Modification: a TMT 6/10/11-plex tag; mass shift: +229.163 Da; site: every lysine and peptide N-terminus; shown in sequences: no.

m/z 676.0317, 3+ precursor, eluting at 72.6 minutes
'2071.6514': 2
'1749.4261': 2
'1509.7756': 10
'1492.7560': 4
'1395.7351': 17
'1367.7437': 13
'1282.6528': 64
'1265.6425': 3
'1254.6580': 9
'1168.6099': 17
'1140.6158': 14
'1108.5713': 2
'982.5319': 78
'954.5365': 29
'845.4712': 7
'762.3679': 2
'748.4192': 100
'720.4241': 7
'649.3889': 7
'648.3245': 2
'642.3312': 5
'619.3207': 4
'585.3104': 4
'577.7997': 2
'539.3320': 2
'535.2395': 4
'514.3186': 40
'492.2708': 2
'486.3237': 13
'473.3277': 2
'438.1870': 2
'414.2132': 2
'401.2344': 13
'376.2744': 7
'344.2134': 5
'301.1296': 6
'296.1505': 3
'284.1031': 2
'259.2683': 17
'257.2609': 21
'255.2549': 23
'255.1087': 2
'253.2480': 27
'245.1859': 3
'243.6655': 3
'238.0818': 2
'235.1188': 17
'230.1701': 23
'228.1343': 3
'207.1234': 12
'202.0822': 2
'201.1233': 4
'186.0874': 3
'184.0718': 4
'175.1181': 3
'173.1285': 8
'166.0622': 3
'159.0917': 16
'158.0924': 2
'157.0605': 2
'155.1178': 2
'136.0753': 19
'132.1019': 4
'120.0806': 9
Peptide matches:
- NGIYAPHWNINANSLL 0.99
Theoretical neutral mass: 2025.0635 Da; Bonds covered: 12 of 15; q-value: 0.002; Stretches of unproven order: Y4-A5, A12-S14
Interpreted peaks: y1 at 132.1019, immonium Y at 136.0753, NA-CO internal at 158.0924, immonium W at 159.0917, SL-CO internal at 173.1285, NS-H2O internal at 184.0718, NA internal at 186.0874, SL internal at 201.1233, NS internal at 202.0822, PH-CO internal at 207.1234, NI internal at 228.1343, whole tag at 230.1701, PH internal at 235.1188, y2 at 245.1859, WN internal at 301.1296, b1 at 344.2134, b2 at 401.2344, WNI internal at 414.2132, HWN internal at 438.1870, a3 at 486.3237, b3 at 514.3186, PHWN internal at 535.2395, PHWNI internal at 648.3245, a5 at 720.4241, b5 at 748.4192, PHWNIN internal at 762.3679, b6 at 845.4712, a7 at 954.5365, b7 at 982.5319, a8 at 1140.6158, b8 at 1168.6099, a9 at 1254.6580, b9 at 1282.6528, a10 at 1367.7437, b10 at 1395.7351, b11-NH3 at 1492.7560, b11 at 1509.7756

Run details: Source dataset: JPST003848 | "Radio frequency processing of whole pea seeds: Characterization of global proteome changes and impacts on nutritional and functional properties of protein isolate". The biological source of the sample is Lathyrus oleraceus subsp. oleraceus. The proteins were cleaved with trypsin. Acquisition instrument: Q Exactive.